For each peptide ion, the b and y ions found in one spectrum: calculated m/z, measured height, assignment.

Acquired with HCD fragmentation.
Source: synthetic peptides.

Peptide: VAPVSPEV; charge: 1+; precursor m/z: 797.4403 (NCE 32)
171.113 = 2 [b2] | 247.129 = 6 [y2] | 268.166 = 15 [b3] |
344.182 = 100 [y3] | 367.234 = 4 [b4] | 431.214 = 54 [y4] |
454.266 = 8 [b5] | 627.335 = 41 [y6] | 680.361 = 1 [b7] |
698.372 = 5 [y7]

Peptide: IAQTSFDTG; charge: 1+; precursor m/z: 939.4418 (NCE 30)
177.087 = 8 [y2] | 185.128 = 42 [b2] | 292.114 = 14 [y3] |
313.187 = 100 [b3] | 414.235 = 40 [b4] | 439.182 = 10 [y4] |
501.267 = 24 [b5] | 526.214 = 9 [y5] | 627.262 = 10 [y6] |
648.335 = 11 [b6] | 755.321 = 14 [y7] | 763.362 = 13 [b7] |
864.410 = 9 [b8]

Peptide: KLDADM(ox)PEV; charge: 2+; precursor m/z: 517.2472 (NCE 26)
118.086 = 12 [y1] | 242.186 = 2 [b2] | 247.129 = 2 [y2] |
344.182 = 36 [y3] | 345.660 = 23 [b6(2+)] | 357.213 = 4 [b3] |
394.186 = 3 [b7(2+)] | 428.250 = 3 [b4] | 458.708 = 11 [b8(2+)] |
491.217 = 2 [y4] | 543.277 = 10 [b5] | 690.313 = 100 [b6] |
787.365 = 2 [b7] | 916.408 = 31 [b8]

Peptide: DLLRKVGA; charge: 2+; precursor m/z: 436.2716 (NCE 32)
147.076 = 42 [y2] | 229.118 = 27 [b2] | 246.145 = 10 [y3] |
322.216 = 22 [y6(2+)] | 363.237 = 32 [b6(2+)] | 374.240 = 16 [y4] |
378.758 = 75 [y7(2+)] | 391.748 = 20 [b7(2+)] | 498.303 = 19 [b4] |
530.341 = 30 [y5] | 626.398 = 91 [b5] | 643.425 = 100 [y6] |
725.467 = 15 [b6]

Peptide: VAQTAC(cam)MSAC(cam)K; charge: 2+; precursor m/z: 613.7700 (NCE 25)
147.113 = 9 [y1] | 171.113 = 30 [b2] | 299.171 = 34 [b3] |
307.143 = 13 [y2] | 378.181 = 11 [y3] | 378.646 = 4 [y6(2+)] |
400.219 = 16 [b4] | 414.164 = 3 [y7(2+)] | 465.213 = 26 [y4] |
471.256 = 11 [b5] | 528.717 = 61 [y9(2+)] | 564.236 = 20 [y10(2+)] |
596.253 = 26 [y5] | 631.287 = 3 [b6] | 756.284 = 58 [y6] |
762.327 = 3 [b7] | 827.321 = 55 [y7] | 920.396 = 2 [b9] |
928.369 = 100 [y8] | 1056.427 = 27 [y9] | 1080.427 = 2 [b10] |
1127.464 = 12 [y10]

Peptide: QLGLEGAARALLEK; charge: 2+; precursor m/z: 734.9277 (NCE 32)
147.113 = 35 [y1] | 242.150 = 35 [b2] | 276.155 = 26 [y2] |
299.171 = 32 [b3] | 389.239 = 21 [y3] | 412.255 = 9 [b4] |
464.782 = 9 [y9(2+)] | 502.324 = 6 [y4] | 529.304 = 6 [y10(2+)] |
541.298 = 9 [b5] | 614.356 = 32 [y12(2+)] | 661.875 = 21 [b13(2+)] |
670.898 = 21 [y13(2+)] | 729.462 = 9 [y6] | 800.499 = 21 [y7] |
871.536 = 12 [y8] | 928.557 = 88 [y9] | 1057.600 = 68 [y10] |
1080.616 = 12 [b11] | 1170.684 = 15 [y11] | 1193.700 = 21 [b12] |
1227.706 = 100 [y12] | 1322.743 = 18 [b13] | 1340.790 = 9 [y13]